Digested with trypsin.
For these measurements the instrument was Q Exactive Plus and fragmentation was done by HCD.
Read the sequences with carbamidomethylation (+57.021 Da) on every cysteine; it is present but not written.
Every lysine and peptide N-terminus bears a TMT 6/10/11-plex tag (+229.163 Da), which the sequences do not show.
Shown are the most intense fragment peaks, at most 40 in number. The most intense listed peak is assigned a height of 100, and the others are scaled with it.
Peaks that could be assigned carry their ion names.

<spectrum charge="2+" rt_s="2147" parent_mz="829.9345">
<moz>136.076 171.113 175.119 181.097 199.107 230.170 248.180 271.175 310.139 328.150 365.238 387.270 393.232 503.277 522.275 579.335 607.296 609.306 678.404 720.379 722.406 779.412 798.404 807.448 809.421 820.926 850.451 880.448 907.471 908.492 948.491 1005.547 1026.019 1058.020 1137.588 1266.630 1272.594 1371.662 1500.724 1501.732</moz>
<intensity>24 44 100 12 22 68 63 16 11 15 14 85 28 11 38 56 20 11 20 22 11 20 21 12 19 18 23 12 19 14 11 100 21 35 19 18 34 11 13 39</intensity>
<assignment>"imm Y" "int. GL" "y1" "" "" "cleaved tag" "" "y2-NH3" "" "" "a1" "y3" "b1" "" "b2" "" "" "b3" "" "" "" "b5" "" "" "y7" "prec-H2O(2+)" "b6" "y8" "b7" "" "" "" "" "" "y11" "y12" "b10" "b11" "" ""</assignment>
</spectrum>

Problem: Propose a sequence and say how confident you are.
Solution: {"YESGLAGYSDVIR": 0.99}